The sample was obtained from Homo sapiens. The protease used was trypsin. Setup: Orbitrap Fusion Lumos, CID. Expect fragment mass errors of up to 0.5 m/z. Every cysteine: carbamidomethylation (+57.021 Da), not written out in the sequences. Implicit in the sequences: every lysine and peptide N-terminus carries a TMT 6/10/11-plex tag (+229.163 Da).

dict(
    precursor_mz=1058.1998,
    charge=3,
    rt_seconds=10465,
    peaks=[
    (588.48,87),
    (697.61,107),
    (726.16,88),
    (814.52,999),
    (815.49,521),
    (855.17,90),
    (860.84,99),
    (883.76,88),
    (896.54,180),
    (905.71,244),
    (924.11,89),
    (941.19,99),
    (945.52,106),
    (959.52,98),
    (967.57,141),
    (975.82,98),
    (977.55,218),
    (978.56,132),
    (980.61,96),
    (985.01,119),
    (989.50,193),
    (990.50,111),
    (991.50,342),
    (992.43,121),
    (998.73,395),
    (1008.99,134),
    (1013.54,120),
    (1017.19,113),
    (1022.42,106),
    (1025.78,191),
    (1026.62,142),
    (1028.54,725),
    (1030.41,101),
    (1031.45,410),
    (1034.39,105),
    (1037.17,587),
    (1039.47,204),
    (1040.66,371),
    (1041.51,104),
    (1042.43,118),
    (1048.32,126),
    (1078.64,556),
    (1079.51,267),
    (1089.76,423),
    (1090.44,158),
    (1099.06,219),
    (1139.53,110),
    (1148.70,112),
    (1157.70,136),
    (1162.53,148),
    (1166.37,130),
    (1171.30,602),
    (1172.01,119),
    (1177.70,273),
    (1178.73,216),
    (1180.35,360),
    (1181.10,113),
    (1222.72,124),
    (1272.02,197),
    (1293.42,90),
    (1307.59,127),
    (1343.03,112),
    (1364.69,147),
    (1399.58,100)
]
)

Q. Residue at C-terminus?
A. Lysine, symbol K.

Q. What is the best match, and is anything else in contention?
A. TM[Oxidation]YWLDGGHSGGSNTWVTYPEVLK (prob. 98%)

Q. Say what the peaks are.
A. y3 (588.48) | y5 (814.52) | y6 (977.55) | y7 (1078.64) | y8 (1177.70) | y17++ (1031.45) | b10++ (697.61) | b14++ (855.17) | b15++ (905.71) | b16++ (998.73) | b17++ (1048.32) | b19++ (1180.35) | b21++ (1293.42) | b18-H2O++ (1089.76) | b19-H2O++ (1171.30) | y5 isotope (815.49) | y6 isotope (978.56) | y7 isotope (1079.51) | y8 isotope (1178.73)